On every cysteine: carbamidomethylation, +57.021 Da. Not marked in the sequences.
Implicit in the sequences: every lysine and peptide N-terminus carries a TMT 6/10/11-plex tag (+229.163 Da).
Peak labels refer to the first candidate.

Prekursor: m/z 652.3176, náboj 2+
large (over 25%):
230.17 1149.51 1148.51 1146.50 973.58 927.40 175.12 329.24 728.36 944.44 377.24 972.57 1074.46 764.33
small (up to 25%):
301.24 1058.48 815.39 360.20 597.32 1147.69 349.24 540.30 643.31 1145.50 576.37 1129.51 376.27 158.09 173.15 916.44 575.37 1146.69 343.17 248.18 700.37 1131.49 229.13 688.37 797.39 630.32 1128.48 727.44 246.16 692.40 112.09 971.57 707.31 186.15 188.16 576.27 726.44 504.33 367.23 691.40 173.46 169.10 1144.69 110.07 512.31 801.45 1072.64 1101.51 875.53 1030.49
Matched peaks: 112.09 imm. R-NH3; 158.09 y1-NH3; 175.12 y1; 229.13 y2-NH3; 230.17 intact tag; 246.16 y2; 343.17 y3-NH3; 349.24 a1; 360.20 y3; 377.24 b1; 512.31 a2; 540.30 b2; 576.27 y5; 597.32 b3; 643.31 p-H2O 2+; 700.37 a4; 707.31 y6; 728.36 b4; 764.33 y7; 797.39 b5-H2O; 815.39 b5; 916.44 a6; 927.40 y8; 944.44 b6; 1030.49 a7; 1058.48 b7; 1101.51 a8; 1129.51 b8
ID: FYGMSENAR
ID confidence: almost certain
Other candidates: none in contention
PTMs: only the fixed ones
Elemental formula: C54[13C]4H87N14[15N]O17S
Theoretical neutral mass: 1302.6230 Da
Precursor mass error: -1.8 ppm
Bond coverage: 8 of 8
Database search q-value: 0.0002
Protein's organism: Chaetomium thermophilum
Precursor neutral mass: 1302.621 Da
Order not fixed by the main ion series: none

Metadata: organism=Thermochaetoides thermophila. Recorded for this sample: strain: CGMCC 3.17990; material: mycelium; medium: CCM medium; time: 3 days growth; temperature: 30, 50 and 55 °C mixed in one TMT set; fraction: 9. Protein digestion was performed with trypsin. The spectra come from Q Exactive Plus, and fragmentation was by HCD.